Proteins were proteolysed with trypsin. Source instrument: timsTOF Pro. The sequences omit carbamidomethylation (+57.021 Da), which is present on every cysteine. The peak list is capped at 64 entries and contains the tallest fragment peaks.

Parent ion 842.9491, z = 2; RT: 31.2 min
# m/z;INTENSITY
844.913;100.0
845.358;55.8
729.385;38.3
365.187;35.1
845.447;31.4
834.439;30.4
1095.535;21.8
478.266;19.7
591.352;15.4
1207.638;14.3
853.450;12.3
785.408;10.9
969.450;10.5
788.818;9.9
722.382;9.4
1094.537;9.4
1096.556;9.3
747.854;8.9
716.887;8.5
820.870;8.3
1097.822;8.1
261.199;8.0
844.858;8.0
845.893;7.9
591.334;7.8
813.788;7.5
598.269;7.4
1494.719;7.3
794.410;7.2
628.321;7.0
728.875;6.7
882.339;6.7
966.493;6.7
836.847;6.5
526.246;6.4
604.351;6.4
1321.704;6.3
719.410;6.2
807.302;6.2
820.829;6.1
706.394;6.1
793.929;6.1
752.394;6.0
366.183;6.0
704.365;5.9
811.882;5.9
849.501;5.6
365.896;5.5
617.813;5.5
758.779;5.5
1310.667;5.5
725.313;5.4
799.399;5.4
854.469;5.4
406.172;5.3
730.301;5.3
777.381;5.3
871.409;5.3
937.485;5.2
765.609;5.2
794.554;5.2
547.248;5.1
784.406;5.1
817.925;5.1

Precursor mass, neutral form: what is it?
Evaluating 2 × (m/z − 1.00728) gives 1683.884 Da.

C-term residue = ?
Arginine, i.e. R.

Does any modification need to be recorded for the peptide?
No.

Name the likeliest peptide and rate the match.
VQHLLQNTFTQISR
Certainty: near certain, 99%

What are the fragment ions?
365.187: b3, 478.266: b4, 591.352: b5, 719.410: b6, 729.385: y12 2+, 784.406: y13-H2O 2+, 834.439: precursor-NH3 2+, 966.493: y8, 1094.537: y9, 1207.638: y10, 1310.667: b11

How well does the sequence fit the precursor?
From the calculated m/z, 842.9601, an error of -13.1 ppm follows.

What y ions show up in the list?
y8, y9, y10 and y12.